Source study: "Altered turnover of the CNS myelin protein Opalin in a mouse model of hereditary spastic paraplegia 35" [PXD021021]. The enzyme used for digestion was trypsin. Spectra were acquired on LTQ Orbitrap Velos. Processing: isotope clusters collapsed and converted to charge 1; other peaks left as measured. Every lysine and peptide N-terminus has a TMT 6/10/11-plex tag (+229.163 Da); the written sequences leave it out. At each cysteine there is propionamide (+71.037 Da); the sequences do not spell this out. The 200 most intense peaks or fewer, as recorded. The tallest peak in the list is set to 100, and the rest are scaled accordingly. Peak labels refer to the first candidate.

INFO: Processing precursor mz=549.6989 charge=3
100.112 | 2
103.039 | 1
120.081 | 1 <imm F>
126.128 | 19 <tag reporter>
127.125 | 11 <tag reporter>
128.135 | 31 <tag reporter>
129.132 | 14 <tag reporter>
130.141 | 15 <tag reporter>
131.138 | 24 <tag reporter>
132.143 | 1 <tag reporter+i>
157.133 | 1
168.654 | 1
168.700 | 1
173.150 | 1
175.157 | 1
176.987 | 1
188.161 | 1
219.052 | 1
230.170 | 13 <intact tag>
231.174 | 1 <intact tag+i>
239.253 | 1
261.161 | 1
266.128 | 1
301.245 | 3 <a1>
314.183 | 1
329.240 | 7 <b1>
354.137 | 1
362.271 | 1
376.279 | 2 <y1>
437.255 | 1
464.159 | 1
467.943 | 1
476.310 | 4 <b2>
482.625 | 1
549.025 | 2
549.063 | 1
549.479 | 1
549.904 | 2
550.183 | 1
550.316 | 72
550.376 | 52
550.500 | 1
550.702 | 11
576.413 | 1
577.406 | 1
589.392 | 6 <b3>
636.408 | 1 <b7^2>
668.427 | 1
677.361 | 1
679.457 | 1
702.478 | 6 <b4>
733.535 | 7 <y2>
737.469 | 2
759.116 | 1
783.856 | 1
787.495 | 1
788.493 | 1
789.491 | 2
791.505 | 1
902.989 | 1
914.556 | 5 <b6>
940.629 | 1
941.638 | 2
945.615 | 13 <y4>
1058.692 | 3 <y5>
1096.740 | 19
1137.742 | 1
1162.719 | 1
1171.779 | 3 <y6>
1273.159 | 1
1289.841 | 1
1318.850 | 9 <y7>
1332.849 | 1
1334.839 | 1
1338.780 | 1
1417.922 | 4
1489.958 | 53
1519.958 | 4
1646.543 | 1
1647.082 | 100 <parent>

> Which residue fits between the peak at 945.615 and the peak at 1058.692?
The spacing comes out at 113.077. That corresponds to leucine or isoleucine (L/I), residue mass 113.084.

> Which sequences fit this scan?
VFLLPDKK (confidence 99%)

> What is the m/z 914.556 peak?
m/z: 914.556 | Ion: b6 | Description: the first 6 residues (VFLLPD), charge 1+

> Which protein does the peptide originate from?
Synaptotagmin-1 (Syt1, P46096), residues 183 to 190; it is shared, with other genes numbering 2.

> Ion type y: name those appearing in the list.
y1, y2, y4, y5, y6 and y7.

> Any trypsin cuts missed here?
1, namely after K7.